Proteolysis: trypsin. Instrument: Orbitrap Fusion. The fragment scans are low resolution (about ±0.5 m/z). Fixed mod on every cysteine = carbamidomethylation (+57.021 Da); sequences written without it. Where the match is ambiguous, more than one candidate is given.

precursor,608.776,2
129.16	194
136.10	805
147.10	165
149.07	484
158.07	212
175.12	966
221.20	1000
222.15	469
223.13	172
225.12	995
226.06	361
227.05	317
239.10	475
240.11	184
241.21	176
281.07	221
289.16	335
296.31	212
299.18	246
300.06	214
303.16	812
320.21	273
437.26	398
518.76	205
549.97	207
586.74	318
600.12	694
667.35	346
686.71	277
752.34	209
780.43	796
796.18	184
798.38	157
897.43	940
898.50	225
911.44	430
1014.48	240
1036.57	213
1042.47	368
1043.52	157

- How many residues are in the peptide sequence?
  Peptide length = 9 residues.

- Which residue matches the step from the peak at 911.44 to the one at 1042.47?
  Observed difference: 131.03. Matching residue: methionine (M). Residue mass: 131.04.

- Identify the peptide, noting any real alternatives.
  YRTETEMMR (99%)

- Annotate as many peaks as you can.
  175.12 [y1], 897.43 [y7], 303.16 [b2-NH3], 780.43 [b6], 600.12 [precursor-H2O^2], 911.44 [b7], 437.26 [y3], 1042.47 [b8], 667.35 [y5], 289.16 [y2-NH3], 320.21 [b2], 1014.48 [a8], 898.50 [y7 13C], 1036.57 [y8-NH3], 158.07 [y1-NH3], 1043.52 [b8 13C]